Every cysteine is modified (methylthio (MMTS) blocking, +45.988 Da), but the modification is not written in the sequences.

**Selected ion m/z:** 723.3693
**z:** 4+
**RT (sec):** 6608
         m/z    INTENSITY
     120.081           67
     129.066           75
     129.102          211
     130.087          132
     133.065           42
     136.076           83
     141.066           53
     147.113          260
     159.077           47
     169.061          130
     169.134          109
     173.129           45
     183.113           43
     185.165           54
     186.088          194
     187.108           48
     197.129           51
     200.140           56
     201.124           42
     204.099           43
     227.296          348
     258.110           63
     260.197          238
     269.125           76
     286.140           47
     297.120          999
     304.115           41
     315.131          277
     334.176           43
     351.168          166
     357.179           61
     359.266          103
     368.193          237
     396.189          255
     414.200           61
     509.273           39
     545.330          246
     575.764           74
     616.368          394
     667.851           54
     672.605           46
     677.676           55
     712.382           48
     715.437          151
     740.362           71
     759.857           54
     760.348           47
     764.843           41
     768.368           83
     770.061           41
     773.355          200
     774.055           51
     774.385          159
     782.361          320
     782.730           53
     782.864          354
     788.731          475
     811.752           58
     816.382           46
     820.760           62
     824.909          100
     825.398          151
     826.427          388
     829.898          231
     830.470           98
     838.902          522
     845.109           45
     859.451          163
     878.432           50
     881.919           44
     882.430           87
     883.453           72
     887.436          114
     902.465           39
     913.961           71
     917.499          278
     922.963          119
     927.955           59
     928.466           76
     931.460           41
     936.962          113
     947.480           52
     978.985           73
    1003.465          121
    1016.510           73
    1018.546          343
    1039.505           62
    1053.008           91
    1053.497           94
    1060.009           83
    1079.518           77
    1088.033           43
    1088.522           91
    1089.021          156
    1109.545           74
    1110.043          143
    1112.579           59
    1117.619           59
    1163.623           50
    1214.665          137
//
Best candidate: EGQVIGYLHQLGTELPVTSDVAGEVLK and a potassium ion in place of a proton (+37.956 Da), position not fixed by the fragments
P(correct): 0.90
Observed mass: 2889.448 Da
Fragment annotation:
129.07,internal AG
129.10,y1-H2O
130.09,y1-NH3
136.08,Y immonium
147.11,y1
159.08,a2
169.06,b2-H2O
169.13,internal PV-CO
173.13,internal VT-CO
183.11,internal VT-H2O
186.09,internal GQ
197.13,internal PV
201.12,internal VT
258.11,internal AGE
260.20,y2
286.14,internal DVA
297.12,b3-H2O
304.12,internal TSD
315.13,b3
334.18,internal IGY
357.18,internal VAGE
359.27,y3
396.19,b4-H2O
414.20,b4
509.27,b5-H2O
545.33,y5
616.37,y6
677.68,y19^3
715.44,y7
773.36,b14-H2O^2
782.36,b14^2
782.86,b14^2+i
788.73,y22^3
826.43,y23^3
829.90,b15-H2O^2
830.47,y8
838.90,b15^2
859.45,y24^3
878.43,b16-H2O^2
883.45,y17^2
887.44,b16^2
917.50,y9
927.96,b17-H2O^2
928.47,b17-NH3^2
936.96,b17^2
947.48,y18^2
978.99,b18-NH3^2
1018.55,y10
1079.52,b20-H2O^2
1088.52,b20^2
1089.02,b20^2+i
1117.62,y11
1214.67,y12

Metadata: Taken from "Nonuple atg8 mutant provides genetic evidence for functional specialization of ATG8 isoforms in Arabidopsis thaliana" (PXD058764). This sample is of Arabidopsis thaliana origin. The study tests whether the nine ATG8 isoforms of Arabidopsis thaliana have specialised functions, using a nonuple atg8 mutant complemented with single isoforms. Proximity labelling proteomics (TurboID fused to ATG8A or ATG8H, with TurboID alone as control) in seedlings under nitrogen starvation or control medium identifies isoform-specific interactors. Conditions of this sample: strain: Col-0; material: seedlings, 7-day-old; extract: streptavidin pull-down of biotinylated proteins, on-bead trypsin digest. Proteins were subjected to digestion with trypsin. Note that the data were acquired on Orbitrap Exploris 480 with HCD fragmentation.